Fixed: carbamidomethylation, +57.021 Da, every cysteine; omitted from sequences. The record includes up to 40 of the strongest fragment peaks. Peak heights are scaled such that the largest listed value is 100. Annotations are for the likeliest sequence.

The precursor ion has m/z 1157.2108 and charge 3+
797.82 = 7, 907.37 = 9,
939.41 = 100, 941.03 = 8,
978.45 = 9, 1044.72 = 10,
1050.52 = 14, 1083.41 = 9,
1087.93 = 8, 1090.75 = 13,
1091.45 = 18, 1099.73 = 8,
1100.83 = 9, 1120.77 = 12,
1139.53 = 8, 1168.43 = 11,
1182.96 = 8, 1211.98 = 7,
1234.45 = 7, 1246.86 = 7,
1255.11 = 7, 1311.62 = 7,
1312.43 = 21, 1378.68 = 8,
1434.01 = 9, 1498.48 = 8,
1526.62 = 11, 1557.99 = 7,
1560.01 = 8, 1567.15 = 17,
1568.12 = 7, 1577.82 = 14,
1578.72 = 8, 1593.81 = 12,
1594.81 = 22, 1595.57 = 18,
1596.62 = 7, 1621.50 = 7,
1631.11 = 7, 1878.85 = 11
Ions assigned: 978.45: b8; 1090.75: y28+++; 1120.77: b10; 1234.45: b11; 1246.86: y22++; 1498.48: y26++; 1557.99: y27-H2O++; 1567.15: y27++; 1593.81: y13 or b14
Call: TVHHMQDEAANFPDPADRASQEEEFSLELR
Reliability: 60%
Measured neutral mass: 3468.611 Da

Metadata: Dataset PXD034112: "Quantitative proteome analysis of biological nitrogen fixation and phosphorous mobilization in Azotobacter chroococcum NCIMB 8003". Sample conditions: organism: Azotobacter chroococcum; strain: NCIMB 8003; material: cells. Proteolytic enzyme: trypsin. The spectra come from Orbitrap Fusion, and fragmentation was by CID. Fragment tolerance: 0.5 m/z.